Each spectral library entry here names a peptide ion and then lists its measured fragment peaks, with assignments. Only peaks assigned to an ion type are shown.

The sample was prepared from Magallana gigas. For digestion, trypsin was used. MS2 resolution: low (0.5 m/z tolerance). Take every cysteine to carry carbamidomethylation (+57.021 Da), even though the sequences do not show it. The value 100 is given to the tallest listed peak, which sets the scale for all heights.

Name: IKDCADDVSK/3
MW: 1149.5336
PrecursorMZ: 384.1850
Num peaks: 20
147.22 3 y1+
234.27 7 y2+
242.28 4 b2+
294.78 16 b5++
333.36 12 y3+
352.43 20 b6++
378.23 20 precursor-H2O+++
409.87 6 b7++
448.31 21 y4+
449.30 4 y4+ 13C
455.35 16 y8++
459.35 2 b8++
510.47 9 y9-H2O++
517.31 4 b4+
519.40 100 y9++
563.25 31 y5+
564.30 10 y5+ 13C
588.36 3 b5+
634.32 6 y6+
635.43 1 y6+ 13C
Match confidence: 99%